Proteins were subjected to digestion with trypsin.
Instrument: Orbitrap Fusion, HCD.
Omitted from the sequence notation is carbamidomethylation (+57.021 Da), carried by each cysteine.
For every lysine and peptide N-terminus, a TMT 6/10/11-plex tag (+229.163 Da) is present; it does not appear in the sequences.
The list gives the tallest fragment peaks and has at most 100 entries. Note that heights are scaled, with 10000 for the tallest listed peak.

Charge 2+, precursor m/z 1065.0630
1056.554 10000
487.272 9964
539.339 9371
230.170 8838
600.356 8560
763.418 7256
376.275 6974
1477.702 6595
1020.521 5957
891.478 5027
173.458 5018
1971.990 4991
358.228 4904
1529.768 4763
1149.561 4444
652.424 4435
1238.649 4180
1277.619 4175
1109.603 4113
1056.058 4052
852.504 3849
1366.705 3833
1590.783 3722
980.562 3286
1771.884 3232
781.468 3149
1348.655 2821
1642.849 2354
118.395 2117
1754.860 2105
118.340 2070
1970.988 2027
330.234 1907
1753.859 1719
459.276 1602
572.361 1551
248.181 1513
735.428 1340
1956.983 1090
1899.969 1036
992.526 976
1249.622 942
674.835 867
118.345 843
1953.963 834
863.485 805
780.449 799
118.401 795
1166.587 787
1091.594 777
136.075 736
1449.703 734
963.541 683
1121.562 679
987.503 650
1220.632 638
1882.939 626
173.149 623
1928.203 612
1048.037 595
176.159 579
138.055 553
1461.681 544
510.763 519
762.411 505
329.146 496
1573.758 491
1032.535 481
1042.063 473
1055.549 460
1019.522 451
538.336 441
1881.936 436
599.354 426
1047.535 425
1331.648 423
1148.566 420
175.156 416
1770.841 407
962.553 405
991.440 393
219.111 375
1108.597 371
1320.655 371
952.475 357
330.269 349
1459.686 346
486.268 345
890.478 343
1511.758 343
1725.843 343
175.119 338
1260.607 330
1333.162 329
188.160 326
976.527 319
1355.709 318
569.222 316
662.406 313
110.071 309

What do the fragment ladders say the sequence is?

Given a precursor m/z of 1065.0630 and a charge of 2+, the neutral mass equals 2128.111 Da.

Reading from the C-terminal end, the y series starts at water plus a proton (19.018):
y1 376.275: +357.257 = K(+229.16)
y2 539.339: +163.064 = Y
y3 652.424: +113.085 = L/I
y4 781.468: +129.044 = E
y5 852.504: +71.036 = A
y6 980.562: +128.058 = Q
y7 1109.603: +129.041 = E
y8 1238.649: +129.046 = E
y9 1366.705: +128.056 = Q
y10 1529.768: +163.063 = Y
y11 1642.849: +113.081 = L/I
y12 1771.884: +129.035 = E
Difference between MH+ and the last y ion: 357.23 = Q with the terminal +229.16

b ions read from the N-terminal end; the starting point is a proton (1.007):
b1 358.228: +357.221 = Q with the terminal +229.16
b2 487.272: +129.044 = E
b3 600.356: +113.084 = L/I
b4 763.418: +163.062 = Y
b5 891.478: +128.060 = Q
b6 1020.521: +129.043 = E
b7 1149.561: +129.040 = E
b8 1277.619: +128.058 = Q
b9 1348.655: +71.036 = A
b10 1477.702: +129.047 = E
b11 1590.783: +113.081 = L/I
b12 1753.859: +163.076 = Y
Step from the final b ion to the whole peptide (MH+ - H2O): 357.25 = K(+229.16)

matched_peptide = QELYQEEQAEIYK; calculated_mass = 2128.109 Da. The steps do not tell L from I, so the letters chosen there are not shown by the ladders.

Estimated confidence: 99%
Peak labels:
136.08: immonium Y
230.17: whole tag
329.15: int(EQA)
330.23: a1+
358.23: b1+
376.28: y1+
459.28: a2+
487.27: b2+
539.34: y2+
572.36: a3+
600.36: b3+
652.42: y3+
735.43: a4+
763.42: b4+
781.47: y4+
852.50: y5+
863.49: a5+
891.48: b5+
962.55: y6-H2O+
963.54: y6-NH3+
980.56: y6+
992.53: a6+
1020.52: b6+
1056.06: p-H2O++
1056.55: p-NH3++
1091.59: y7-H2O+
1109.60: y7+
1121.56: a7+
1149.56: b7+
1220.63: y8-H2O+
1238.65: y8+
1249.62: a8+
1277.62: b8+
1320.66: a9+
1348.66: b9+
1366.71: y9+
1449.70: a10+
1459.69: b10-H2O+
1477.70: b10+
1511.76: y10-H2O+
1529.77: y10+
1573.76: b11-NH3+
1590.78: b11+
1642.85: y11+
1725.84: a12+
1753.86: b12+
1754.86: y12-NH3+
1771.88: y12+